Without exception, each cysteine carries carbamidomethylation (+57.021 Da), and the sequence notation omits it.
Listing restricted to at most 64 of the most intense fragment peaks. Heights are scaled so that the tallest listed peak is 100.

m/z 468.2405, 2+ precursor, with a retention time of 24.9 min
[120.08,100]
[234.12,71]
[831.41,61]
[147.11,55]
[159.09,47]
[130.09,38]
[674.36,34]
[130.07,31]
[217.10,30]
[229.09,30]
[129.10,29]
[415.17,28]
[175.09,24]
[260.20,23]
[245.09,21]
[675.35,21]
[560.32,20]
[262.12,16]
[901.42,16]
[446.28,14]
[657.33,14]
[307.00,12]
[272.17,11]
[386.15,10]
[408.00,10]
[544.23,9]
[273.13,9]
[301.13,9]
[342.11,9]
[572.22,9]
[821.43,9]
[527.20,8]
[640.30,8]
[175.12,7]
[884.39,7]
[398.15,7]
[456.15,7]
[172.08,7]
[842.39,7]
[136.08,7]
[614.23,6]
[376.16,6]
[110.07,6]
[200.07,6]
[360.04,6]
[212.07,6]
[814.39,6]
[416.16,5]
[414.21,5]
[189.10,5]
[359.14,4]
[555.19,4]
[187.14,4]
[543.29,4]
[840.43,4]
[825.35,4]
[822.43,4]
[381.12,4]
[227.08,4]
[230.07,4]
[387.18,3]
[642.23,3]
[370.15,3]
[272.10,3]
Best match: NFNNWIK (confidence 99%)
Mass error: +0.4 ppm
Intensity explained: 58%
Backbone bonds with an ion: 6 of 6
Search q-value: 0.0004
Protein match: mRNA cap guanine-N(7) methyltransferase (Rnmt, Q9D0L8)
Measured neutral mass: 934.466 Da
Order not shown by the fragments: none
Marked peaks:
147.11	y1 +K
260.20	y2 +I
446.28	y3 +W
560.32	y4 +N
674.36	y5 +N
821.43	y6 +F
262.12	b2 +NF
376.16	b3 +N
129.10	y1-H2O
130.09	y1-NH3
543.29	y4-NH3
657.33	y5-NH3
245.09	b2-NH3
359.14	b3-NH3
234.12	a2
229.09	int NN
273.13	int NW-CO
301.13	int NW
415.17	int NNW
120.08	Imm-F
159.09	Imm-W

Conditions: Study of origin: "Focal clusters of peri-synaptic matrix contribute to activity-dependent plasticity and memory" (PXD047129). The sample is from Mus musculus. CS56 immunoprecipitates from synaptosomes and light membranes run on SDS gel, bands excised, reduced, alkylated, in-gel trypsin digested, ZipTip C18 cleanup; nanoAcquity BEH C18 nano-LC, Q Exactive HF, positive DDA top 20, HCD. The peptides result from digestion with trypsin. The data come from Q Exactive HF.